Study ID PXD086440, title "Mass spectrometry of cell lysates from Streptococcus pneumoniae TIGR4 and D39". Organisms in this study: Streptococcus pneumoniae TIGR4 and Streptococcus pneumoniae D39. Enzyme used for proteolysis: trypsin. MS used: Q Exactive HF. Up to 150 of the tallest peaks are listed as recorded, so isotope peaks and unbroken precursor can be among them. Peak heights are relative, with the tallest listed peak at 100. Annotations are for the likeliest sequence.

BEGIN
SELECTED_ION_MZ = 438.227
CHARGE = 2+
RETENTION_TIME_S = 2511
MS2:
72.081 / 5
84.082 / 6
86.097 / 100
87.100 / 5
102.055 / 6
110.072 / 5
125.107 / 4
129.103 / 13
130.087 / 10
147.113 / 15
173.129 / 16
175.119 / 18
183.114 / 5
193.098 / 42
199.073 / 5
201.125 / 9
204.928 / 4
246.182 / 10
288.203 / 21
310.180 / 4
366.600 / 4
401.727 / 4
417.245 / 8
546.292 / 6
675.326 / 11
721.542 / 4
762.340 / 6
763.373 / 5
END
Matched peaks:
86.097: imm. L/I
288.203: y2
175.119: y1
173.129: a2
675.326: y5
201.125: b2
417.245: y3
546.292: y4
102.055: imm. E
87.100: imm. L/I iso1
183.114: b2-H2O
Likeliest peptide: LSEEEIR [high]
Mods: none
Monoisotopic mass: 874.4396 Da
Intensity explained: 58%
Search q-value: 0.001
Observed mass: 874.439 Da
Residues whose order the peaks leave open: L1-S2